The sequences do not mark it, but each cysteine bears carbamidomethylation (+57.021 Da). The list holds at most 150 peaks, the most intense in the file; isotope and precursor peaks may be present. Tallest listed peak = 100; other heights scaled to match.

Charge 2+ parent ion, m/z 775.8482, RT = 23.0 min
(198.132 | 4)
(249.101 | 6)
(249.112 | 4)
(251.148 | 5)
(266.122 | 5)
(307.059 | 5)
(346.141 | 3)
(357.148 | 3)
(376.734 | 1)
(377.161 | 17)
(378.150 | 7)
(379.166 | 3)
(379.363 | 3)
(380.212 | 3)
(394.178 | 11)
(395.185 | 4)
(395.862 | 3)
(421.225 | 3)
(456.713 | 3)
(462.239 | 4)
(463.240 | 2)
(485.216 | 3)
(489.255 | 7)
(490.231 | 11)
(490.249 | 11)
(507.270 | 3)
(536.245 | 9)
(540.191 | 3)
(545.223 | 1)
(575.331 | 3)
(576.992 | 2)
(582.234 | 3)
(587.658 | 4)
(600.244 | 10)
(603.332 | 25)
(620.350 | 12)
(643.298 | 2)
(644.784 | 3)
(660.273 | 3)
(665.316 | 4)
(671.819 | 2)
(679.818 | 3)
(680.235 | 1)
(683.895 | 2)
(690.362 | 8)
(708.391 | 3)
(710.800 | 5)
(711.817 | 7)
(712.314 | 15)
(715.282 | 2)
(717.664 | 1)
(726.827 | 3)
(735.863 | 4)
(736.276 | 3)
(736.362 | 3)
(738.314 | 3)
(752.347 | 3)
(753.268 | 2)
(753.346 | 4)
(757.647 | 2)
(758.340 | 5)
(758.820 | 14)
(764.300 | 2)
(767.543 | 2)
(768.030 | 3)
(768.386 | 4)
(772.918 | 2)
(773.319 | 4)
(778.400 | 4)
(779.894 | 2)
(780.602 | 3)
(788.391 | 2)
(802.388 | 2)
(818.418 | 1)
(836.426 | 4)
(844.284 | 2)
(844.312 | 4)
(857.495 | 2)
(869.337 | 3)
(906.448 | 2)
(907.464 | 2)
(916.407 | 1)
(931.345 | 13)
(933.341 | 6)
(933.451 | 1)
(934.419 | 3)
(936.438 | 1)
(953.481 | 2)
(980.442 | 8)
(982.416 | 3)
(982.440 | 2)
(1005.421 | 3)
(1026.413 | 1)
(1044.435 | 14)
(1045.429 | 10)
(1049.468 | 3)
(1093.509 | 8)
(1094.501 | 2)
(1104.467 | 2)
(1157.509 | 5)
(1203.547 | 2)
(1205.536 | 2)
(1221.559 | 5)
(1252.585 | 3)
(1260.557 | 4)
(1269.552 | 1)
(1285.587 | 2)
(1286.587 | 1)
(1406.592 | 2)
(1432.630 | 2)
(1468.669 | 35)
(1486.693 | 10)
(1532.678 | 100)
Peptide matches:
  QHQLLSEDDYM(ox)R (very strong, 99%)
Modifications: oxidation on M11
Formula: C64H99N19O24S
Precursor error: -0.8 ppm
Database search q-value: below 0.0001
Measured neutral mass: 1549.682 Da
Order taken from the database: Y10-R12
Labelled peaks: 603.332 (b5-NH3) | 377.161 (b3-NH3) | 1044.435 (y8) | 931.345 (y7) | 620.350 (b5) | 394.178 (b3) | 490.249 (b4-NH3) | 1045.429 (y8 isotope) | 600.244 (y4) | 536.245 (y4-CH4SO) | 690.362 (b6-NH3) | 1093.509 (y9-CH4SO) | 489.255 (b4-H2O) | 711.817 (y11^2) | 249.101 (b2-NH3) | 1157.509 (y9) | 266.122 (b2) | 395.185 (b3 isotope) | 844.312 (y6) | 836.426 (b7) | 485.216 (y3) | 679.818 (y11-CH4SO^2) | 1049.468 (b9-NH3) | 934.419 (b8-NH3) | 507.270 (b4) | 582.234 (y4-H2O) | 715.282 (y5) | 643.298 (y10^2) | 1285.587 (y10) | 1286.587 (y10 isotope) | 818.418 (b7-H2O) | 1026.413 (y8-H2O) | 933.451 (b8-H2O)

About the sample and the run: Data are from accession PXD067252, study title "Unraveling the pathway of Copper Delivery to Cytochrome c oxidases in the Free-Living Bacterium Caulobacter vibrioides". The analysed material came from Caulobacter vibrioides NA1000. Sample details: strain: NA1000; material: whole cells. Proteolysis was carried out with trypsin. Acquisition was done on timsTOF Pro.